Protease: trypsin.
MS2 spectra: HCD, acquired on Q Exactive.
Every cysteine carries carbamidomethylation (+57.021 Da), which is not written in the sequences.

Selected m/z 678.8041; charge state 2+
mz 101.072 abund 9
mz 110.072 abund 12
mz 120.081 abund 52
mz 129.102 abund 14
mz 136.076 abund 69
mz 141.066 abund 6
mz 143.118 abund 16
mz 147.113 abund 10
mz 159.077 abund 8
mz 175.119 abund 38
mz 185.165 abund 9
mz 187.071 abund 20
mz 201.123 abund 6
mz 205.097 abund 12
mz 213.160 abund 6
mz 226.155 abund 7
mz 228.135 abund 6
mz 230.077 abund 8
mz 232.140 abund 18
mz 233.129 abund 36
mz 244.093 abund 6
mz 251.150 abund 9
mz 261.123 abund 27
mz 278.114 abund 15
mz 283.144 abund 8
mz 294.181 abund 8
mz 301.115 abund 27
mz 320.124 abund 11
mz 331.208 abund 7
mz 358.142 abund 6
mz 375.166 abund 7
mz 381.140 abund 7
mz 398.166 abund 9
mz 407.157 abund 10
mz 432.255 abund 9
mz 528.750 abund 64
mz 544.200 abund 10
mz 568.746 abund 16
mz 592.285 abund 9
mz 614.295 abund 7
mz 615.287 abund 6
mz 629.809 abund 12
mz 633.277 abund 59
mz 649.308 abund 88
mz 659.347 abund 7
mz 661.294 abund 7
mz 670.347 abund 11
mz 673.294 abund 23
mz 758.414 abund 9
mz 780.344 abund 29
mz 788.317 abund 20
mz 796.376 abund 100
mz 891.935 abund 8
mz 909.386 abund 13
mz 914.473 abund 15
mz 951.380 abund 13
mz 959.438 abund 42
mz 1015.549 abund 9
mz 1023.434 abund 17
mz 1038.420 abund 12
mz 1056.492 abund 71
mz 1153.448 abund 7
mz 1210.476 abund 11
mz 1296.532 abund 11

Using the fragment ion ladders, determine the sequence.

Precursor m/z 678.8041 at 2+ works out to 1355.594 Da neutral mass.

y ions, from the C-terminus, starting at water plus a proton (19.018):
y1 175.119: +156.101 = R
y2 232.140: +57.021 = G
y3 331.208: +99.068 = V
y4 432.255: +101.047 = T
y5 592.285: +160.030 = C(+57.02)
y6 649.308: +57.023 = G
y7 796.376: +147.068 = F
y8 959.438: +163.062 = Y
y9 1056.492: +97.054 = P
Intact peptide (MH+) less the final y ion: 300.11 = a gap that fits H + Y, or N + W (order open)

b ladder, starting at 1.007 for a proton, read from the N-terminus:
b(n) 187.071: +186.064 = a gap that fits W, or A + D, or E + G (order open)
b(n) 301.115: +114.044 = N
b(n) 398.166: +97.051 = P

From these steps alone: {186.064}NPYFGCTVGR.

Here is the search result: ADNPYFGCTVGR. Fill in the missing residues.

186.064: AD, 186.064 by calculation
Total: 1355.593 Da calculated, 1355.594 Da from the precursor.

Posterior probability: 99%
Fragment annotation: 796.376: y7+, 649.308: y6+, 1056.492: y9+, 136.076: Imm-Y, 528.750: y9++, 120.081: Imm-F, 959.438: y8+, 175.119: y1+, 233.129: internal-PY-CO, 301.115: b3+, 261.123: internal-PY, 187.071: b2+, 232.140: y2+, 205.097: internal-FG, 544.200: b5-NH3+, 592.285: y5+, 432.255: y4+, 398.166: b4+, 230.077: internal-DN, 159.077: a2+, 375.166: internal-NPY, 381.140: b4-NH3+, 331.208: y3+, 201.123: internal-TV